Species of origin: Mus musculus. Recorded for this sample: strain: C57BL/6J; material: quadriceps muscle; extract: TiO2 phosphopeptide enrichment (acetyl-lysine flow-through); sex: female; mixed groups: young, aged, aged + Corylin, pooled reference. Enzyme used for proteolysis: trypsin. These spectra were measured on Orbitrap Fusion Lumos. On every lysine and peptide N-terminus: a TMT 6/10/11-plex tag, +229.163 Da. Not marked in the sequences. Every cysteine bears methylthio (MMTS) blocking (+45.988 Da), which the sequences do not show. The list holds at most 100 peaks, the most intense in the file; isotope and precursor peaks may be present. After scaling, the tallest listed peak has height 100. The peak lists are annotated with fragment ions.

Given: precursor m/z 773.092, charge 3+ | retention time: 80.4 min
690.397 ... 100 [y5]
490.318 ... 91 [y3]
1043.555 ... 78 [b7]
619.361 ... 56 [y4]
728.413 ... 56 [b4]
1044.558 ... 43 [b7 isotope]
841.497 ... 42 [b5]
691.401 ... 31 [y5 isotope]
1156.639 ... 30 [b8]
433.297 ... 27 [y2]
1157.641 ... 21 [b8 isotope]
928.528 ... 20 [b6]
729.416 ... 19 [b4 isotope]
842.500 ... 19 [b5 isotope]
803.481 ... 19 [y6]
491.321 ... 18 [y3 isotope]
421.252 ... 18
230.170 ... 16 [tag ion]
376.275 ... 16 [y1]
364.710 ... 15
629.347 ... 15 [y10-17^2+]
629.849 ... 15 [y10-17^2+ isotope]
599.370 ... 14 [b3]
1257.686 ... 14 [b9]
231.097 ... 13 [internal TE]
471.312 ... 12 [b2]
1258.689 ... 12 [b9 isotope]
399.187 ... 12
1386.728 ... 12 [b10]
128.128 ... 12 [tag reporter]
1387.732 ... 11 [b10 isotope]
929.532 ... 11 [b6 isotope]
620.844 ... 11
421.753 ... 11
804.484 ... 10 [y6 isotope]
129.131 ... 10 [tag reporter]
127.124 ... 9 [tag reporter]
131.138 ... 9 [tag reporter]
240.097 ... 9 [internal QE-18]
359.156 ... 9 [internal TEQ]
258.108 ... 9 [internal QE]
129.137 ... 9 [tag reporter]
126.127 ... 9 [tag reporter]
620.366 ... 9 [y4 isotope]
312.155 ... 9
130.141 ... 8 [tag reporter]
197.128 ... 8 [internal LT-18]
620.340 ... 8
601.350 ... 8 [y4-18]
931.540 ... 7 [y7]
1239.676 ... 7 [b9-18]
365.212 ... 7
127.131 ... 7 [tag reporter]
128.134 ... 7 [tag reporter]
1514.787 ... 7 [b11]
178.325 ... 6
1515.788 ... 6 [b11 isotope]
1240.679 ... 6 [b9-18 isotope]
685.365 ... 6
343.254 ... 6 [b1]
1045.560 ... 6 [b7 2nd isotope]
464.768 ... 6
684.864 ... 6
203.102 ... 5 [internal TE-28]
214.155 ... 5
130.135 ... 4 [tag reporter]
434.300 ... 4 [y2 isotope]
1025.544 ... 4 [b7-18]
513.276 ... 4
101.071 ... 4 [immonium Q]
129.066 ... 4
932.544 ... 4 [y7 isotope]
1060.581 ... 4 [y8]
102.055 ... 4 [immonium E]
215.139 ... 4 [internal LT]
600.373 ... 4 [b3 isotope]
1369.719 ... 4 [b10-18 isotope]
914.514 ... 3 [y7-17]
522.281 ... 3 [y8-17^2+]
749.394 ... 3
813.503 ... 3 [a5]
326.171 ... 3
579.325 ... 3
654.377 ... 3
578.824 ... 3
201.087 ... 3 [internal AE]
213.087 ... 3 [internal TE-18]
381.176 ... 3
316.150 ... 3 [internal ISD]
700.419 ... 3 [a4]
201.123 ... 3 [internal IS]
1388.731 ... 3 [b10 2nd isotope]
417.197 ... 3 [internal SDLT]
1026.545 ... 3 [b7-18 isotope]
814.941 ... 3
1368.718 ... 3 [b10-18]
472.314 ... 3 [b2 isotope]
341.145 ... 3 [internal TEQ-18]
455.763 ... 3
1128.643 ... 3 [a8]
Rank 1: LQQEISDLTEQIAEGGK
Confidence in the match: 99%
Modified residues: only the fixed ones | Explained intensity: 88% | Precursor neutral mass: 2316.254 Da | Termini: one end was not made by the enzyme